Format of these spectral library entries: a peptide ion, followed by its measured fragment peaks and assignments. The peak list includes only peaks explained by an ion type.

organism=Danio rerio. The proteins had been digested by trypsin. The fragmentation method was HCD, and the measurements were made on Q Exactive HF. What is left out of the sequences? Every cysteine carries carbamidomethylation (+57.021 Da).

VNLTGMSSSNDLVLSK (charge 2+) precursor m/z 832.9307
[
129.103, 36% <y1-H2O+>
130.087, 18% <y1-NH3+>
147.113, 31% <y1+>
197.092, 12% <b2-NH3+>
214.120, 100% <b2+>
215.142, 13% <int. LT>
228.135, 17% <int. NL>
234.146, 23% <y2+>
327.204, 27% <b3+>
347.230, 30% <y3+>
446.298, 15% <y4+>
962.522, 28% <y9+>
1049.554, 47% <y10+>
1237.603, 76% <y12+>
1338.654, 39% <y13+>
]
Confidence: secure

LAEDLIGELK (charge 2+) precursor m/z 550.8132
[
129.102, 38% <y1-H2O+>
130.087, 18% <y1-NH3+>
147.113, 28% <y1+>
157.134, 100% <a2+>
185.129, 60% <b2+>
260.197, 30% <y2+>
314.172, 13% <b3+>
429.196, 13% <b4+>
446.263, 50% <y4+>
559.342, 31% <y5+>
672.429, 23% <y6+>
787.448, 32% <y7+>
898.489, 15% <y8-H2O+>
916.509, 72% <y8+>
987.526, 58% <y9+>
]
Confidence: secure